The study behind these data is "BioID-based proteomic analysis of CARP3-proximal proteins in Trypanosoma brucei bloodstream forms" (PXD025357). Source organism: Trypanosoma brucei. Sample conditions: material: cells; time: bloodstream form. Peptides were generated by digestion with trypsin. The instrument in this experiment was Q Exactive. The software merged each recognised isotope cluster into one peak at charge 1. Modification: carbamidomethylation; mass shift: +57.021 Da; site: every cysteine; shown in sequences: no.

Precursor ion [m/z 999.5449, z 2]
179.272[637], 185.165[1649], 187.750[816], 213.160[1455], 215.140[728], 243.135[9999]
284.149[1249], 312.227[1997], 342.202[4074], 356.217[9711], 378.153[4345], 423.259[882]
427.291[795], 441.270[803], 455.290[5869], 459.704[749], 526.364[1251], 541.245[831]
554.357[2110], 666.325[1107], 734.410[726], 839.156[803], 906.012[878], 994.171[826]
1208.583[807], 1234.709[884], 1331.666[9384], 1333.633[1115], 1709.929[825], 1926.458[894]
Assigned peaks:
b2 243.135
b3 356.217
y12 1331.666
b4 455.290
internal ELV 342.202
b5 554.357
internal LVV 312.227
internal LV-CO 185.165
internal LV 213.160
a5 526.364
y12²⁺ 666.325
internal ELVV 441.270
a4 427.291
a2 215.140
y6 734.410
Putative IDs:
#1 LELVVLPDAADQLMLTEK - 0.90
Modifications: none | Chemical formula: C89H152N20O29S | Precursor mass error: -0.1 ppm | Cleavages seen: 6 of 17 | Protein's organism: Trypanosoma brucei | Measured neutral mass: 1997.075 Da | Residues whose order the peaks leave open: L1-E2, P7-Q12, L13-K18